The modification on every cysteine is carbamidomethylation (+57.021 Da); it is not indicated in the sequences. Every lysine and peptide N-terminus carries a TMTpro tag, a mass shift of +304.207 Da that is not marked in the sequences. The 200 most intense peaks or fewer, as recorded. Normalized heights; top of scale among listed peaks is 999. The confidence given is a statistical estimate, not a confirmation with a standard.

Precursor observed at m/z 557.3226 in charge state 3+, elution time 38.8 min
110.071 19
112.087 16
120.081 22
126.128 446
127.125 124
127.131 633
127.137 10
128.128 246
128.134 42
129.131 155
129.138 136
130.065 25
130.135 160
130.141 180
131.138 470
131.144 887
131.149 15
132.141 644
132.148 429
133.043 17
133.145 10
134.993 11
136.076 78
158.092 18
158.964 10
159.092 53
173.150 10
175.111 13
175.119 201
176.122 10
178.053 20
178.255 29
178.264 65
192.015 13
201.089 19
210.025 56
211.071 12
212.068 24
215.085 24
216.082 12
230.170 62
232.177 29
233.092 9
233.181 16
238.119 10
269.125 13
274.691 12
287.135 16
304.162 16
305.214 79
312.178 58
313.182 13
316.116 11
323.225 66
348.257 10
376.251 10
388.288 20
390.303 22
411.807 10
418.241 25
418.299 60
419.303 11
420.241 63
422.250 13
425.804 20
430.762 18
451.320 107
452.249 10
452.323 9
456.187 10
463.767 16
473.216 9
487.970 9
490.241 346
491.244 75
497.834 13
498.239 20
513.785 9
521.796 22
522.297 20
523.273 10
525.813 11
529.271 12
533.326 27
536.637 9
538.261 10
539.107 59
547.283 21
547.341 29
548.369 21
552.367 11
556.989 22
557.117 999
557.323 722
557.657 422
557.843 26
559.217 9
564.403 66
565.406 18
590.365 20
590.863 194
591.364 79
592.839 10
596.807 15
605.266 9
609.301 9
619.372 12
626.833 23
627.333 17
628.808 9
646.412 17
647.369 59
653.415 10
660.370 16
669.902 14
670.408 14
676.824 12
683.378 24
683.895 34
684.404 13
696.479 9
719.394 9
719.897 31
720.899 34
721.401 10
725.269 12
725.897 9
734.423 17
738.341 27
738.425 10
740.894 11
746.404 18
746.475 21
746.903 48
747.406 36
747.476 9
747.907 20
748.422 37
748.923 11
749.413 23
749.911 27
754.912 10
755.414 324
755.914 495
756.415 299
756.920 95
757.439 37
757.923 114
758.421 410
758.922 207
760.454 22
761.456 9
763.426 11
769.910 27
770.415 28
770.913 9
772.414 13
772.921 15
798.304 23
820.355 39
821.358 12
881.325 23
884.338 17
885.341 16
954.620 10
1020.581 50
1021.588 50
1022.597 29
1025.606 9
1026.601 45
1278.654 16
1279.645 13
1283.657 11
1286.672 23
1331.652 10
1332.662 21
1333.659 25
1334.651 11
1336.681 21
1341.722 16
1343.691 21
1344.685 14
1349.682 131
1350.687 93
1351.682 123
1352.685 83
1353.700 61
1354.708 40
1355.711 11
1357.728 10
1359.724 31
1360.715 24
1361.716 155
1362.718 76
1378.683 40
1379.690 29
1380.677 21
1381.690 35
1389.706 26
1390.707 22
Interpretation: LKGSADWER, 99%
Chemical formula: C62[13C]14H122N16[15N]4O21
Mass error: +0.9 ppm
Backbone bonds with an ion: 7 of 8
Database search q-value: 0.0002
Organism: Mus musculus
Order not fixed by the main ion series: G3-S4
Fragment ions: immonium R-17 at 112.087 | reporter at 126.128 | reporter at 127.125 | reporter at 127.131 | reporter at 127.137 | reporter at 128.128 | reporter at 128.134 | reporter at 129.131 | reporter at 129.138 | reporter at 130.135 | reporter at 130.141 | reporter at 131.138 | reporter at 131.144 | reporter at 131.149 | reporter at 132.141 | reporter at 132.148 | reporter at 133.145 | y1-17 at 158.092 | immonium W at 159.092 | y1 at 175.119 | y1 13C at 176.122 | y2-17 at 287.135 | y2 at 304.162 | cleaved tag at 305.214 | a1 at 390.303 | b1 at 418.299 | b1 13C at 419.303 | b2^2 at 425.804 | y3-17 at 473.216 | y3 at 490.241 | y3 13C at 491.244 | b4^2 at 497.834 | precursor^3 at 557.323 | precursor^3 13C at 557.657 | b6^2 at 590.863 | b6^2 13C at 591.364 | y4 at 605.266 | y8^2 at 626.833 | y8^2 13C at 627.333 | b8^2 at 748.422 | b8^2 13C at 748.923 | y7 at 820.355 | y7 13C at 821.358

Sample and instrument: Source species: Mus musculus. The sample: material: heart. The sample was digested using trypsin. Mass spectrometer: Orbitrap Fusion Lumos. Fragmentation method: HCD.